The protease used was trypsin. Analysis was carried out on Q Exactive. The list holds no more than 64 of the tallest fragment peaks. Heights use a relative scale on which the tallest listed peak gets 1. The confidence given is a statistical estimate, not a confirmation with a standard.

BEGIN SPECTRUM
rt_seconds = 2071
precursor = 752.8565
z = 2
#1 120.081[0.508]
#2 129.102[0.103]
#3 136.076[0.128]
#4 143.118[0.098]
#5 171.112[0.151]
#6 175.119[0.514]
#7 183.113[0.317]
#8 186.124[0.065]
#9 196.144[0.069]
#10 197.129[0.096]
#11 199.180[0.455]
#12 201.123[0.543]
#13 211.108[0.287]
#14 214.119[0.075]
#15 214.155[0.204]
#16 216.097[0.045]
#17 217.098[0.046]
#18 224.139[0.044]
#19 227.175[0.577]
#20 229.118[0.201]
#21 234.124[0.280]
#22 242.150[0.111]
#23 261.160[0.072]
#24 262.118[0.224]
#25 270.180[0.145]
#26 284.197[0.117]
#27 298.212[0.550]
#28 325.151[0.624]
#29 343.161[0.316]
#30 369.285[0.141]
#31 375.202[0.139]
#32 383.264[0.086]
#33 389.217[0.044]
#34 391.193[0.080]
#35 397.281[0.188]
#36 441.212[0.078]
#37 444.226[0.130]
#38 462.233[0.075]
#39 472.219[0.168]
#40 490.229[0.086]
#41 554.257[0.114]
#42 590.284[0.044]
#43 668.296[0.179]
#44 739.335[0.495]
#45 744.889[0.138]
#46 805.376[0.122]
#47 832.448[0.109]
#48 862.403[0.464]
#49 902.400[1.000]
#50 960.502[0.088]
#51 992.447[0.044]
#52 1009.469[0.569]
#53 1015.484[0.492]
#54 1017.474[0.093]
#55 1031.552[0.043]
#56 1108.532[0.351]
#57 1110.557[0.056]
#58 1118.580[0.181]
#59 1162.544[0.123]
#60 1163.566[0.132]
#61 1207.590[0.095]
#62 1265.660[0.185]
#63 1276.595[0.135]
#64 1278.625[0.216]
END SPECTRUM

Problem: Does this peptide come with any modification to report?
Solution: No.

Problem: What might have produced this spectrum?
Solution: EVNFLYANSYER
Estimated confidence: 99%
Alternatives: n/a

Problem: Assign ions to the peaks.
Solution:
m/z 175.12: y1
m/z 554.26: y4
m/z 668.30: y5
m/z 739.34: y6
m/z 902.40: y7
m/z 1015.48: y8
m/z 1162.54: y9
m/z 1276.60: y10
m/z 229.12: b2
m/z 343.16: b3
m/z 490.23: b4
m/z 211.11: b2-H2O
m/z 325.15: b3-H2O
m/z 472.22: b4-H2O
m/z 201.12: a2
m/z 462.23: a4
m/z 186.12: VN-CO internal
m/z 214.12: VN internal
m/z 234.12: NF-CO internal
m/z 261.16: FL internal
m/z 262.12: NF internal
m/z 375.20: NFL internal
m/z 120.08: Imm-F
m/z 136.08: Imm-Y
Probable second peptide in the scan: LIAVVFGTNSEQAR (2+), giving b2 227.18, b3 298.21, b4 397.28, y7 805.38, y8 862.40, y9 1009.47, y10 1108.53